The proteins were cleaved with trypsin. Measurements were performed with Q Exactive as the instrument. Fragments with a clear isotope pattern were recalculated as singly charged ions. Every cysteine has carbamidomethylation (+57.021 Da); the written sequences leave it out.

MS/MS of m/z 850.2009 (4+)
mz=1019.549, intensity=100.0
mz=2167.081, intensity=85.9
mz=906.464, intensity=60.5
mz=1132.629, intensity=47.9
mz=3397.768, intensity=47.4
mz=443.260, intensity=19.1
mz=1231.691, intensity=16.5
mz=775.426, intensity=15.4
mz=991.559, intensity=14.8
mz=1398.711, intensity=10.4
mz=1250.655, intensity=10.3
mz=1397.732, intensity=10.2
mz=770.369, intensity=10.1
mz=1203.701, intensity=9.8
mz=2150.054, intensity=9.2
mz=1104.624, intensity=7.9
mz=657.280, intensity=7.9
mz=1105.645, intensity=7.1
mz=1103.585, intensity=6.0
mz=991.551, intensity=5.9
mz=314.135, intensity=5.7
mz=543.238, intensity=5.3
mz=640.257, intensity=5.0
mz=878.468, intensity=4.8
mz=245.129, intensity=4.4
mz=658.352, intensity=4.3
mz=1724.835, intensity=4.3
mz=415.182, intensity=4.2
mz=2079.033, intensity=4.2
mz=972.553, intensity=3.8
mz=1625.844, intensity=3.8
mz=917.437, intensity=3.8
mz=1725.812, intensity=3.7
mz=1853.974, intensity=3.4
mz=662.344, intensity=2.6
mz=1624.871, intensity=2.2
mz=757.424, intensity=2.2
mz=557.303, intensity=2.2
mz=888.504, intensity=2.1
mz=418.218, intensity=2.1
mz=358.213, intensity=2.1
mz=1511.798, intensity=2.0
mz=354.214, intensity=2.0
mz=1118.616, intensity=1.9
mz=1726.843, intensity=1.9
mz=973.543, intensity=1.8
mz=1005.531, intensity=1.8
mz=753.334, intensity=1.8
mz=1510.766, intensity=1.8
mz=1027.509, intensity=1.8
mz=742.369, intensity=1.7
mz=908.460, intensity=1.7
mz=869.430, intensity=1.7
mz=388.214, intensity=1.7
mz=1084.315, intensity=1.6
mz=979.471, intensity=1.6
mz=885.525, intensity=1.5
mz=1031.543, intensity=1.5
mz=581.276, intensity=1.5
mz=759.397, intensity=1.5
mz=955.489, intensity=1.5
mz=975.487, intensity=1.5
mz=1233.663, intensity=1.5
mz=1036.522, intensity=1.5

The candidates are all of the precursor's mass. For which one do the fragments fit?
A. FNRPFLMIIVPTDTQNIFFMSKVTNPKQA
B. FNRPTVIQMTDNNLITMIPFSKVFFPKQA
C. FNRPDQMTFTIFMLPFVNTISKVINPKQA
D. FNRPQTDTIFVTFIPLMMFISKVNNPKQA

A (FNRPFLMIIVPTDTQNIFFMSKVTNPKQA). A count of matched b and y ions gives 21 for A, 4 for B, 5 for C and 6 for D.

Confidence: secure, 99%
Ions assigned: 245.129 internal PF | 314.135 internal PTD | 354.214 internal PKQ | 358.213 internal PFL | 388.214 b6(2+) | 415.182 internal PTDT | 418.218 b3 | 443.260 y4 | 543.238 internal PTDTQ | 557.303 y5 | 657.280 internal PTDTQN | 658.352 y6 | 662.344 b5 | 757.424 y7 | 775.426 b6 | 878.468 b15-H2O(2+) | 885.525 y8 | 906.464 b7 | 972.553 y9 | 991.551 a8 | 1019.549 b8 | 1103.585 y10 | 1132.629 b9 | 1203.701 a10 | 1231.691 b10 | 1250.655 y11 | 1397.732 y12 | 1624.871 y14 | 1625.844 y28(2+) | 1853.974 y16 | 2150.054 y19-NH3 | 2167.081 y19 | 3397.768 precursor